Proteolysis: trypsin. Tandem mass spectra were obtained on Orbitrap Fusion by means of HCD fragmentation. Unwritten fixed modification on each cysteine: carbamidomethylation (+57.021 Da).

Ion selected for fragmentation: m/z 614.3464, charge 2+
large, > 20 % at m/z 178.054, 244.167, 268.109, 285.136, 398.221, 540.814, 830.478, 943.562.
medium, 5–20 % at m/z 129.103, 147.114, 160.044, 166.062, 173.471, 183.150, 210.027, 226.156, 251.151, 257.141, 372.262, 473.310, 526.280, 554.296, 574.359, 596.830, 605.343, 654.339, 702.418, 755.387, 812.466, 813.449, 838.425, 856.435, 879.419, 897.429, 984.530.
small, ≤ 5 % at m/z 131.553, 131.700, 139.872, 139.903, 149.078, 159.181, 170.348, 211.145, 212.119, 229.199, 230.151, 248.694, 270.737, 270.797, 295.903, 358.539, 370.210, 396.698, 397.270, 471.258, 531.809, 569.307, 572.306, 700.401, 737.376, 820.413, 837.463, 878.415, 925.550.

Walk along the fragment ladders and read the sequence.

The 2+ precursor at m/z 614.3464 corresponds to a neutral mass of 1226.678 Da.

y ions: C-terminus first, starting mass water plus a proton (19.018):
y1 147.114: +128.096 = K
y2 244.167: +97.053 = P
y3 372.262: +128.095 = K
y4 473.310: +101.048 = T
y5 574.359: +101.049 = T
y6 702.418: +128.059 = Q
y7 830.478: +128.060 = Q
y8 943.562: +113.084 = L/I
Gap from the last y ion to MH+: 284.12 = perhaps F + H (order unknown)

b series read N-terminus first; origin at a proton (1.007):
b2 285.136: +284.129 = perhaps F + H (order unknown)
b3 398.221: +113.085 = L/I
b4 526.280: +128.059 = Q
b5 654.339: +128.059 = Q
b6 755.387: +101.048 = T
b7 856.435: +101.048 = T
b8 984.530: +128.095 = K
Beyond the last b ion, up to the whole peptide (MH+, less water): 225.14 = perhaps K + P (order unknown)

Together the steps give [284.129]LQQTTKPK, with each open stretch written as its mass. Any L could be I.

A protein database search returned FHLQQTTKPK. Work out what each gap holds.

FH accounts for the 284.129 gap (calc. 284.127).
The whole peptide comes to 1226.677 Da, against 1226.678 measured.

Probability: 99%
Assigned peaks: 129.103 (y1-H2O); 147.114 (y1); 226.156 (y2-H2O); 230.151 (internal TK); 244.167 (y2); 251.151 (internal HL); 257.141 (a2); 285.136 (b2); 370.210 (internal LQQ); 372.262 (y3); 398.221 (b3); 471.258 (internal LQQT); 473.310 (y4); 526.280 (b4); 531.809 (y9-H2O 2+); 540.814 (y9 2+); 574.359 (y5); 605.343 (prec-H2O 2+); 654.339 (b5); 702.418 (y6); 737.376 (b6-H2O); 755.387 (b6); 812.466 (y7-H2O); 813.449 (y7-NH3); 830.478 (y7); 838.425 (b7-H2O); 856.435 (b7); 925.550 (y8-H2O); 943.562 (y8); 984.530 (b8)